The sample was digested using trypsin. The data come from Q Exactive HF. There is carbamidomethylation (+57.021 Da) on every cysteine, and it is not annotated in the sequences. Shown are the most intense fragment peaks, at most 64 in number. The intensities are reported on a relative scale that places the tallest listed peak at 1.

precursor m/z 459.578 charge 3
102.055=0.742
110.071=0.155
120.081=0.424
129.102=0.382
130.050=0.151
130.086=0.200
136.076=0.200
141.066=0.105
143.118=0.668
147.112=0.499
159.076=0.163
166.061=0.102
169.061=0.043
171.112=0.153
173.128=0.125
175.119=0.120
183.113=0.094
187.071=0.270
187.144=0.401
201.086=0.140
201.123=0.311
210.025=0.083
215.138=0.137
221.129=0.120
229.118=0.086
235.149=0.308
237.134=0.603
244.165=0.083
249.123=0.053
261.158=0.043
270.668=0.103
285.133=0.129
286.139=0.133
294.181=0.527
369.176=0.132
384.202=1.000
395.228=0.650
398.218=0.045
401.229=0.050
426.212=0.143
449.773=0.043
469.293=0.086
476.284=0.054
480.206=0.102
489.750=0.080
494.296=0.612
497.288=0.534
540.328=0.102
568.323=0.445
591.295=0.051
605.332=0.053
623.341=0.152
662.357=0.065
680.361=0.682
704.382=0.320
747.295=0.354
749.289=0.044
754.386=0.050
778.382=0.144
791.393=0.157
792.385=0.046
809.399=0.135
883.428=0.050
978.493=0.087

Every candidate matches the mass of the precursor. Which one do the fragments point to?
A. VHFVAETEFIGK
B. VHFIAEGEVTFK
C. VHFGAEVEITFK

B, i.e. VHFIAEGEVTFK.

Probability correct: 99%
Fragment matches: b3 (384.20), imm. E (102.06), y6 (680.36), y3 (395.23), y4 (494.30), b2 (237.13), b4 (497.29), y2 (294.18), y1 (147.11), b5 (568.32), imm. F (120.08), y1-H2O (129.10), internal VT (201.12), internal EG (187.07), y1-NH3 (130.09), internal EG-CO (159.08), y7-H2O (791.39), imm. H (110.07), y5 (623.34), internal AE (201.09), y7 (809.40), internal GEV (286.14), internal HF (285.13), internal VT-CO (173.13), internal TF-CO (221.13), a5 (540.33), internal VT-H2O (183.11), internal EV (229.12), a4 (469.29), y4-H2O (476.28), y5-H2O (605.33), internal TF (249.12), b8 (883.43), b7 (754.39), internal HFI (398.22), internal EG-H2O (169.06), internal FI (261.16)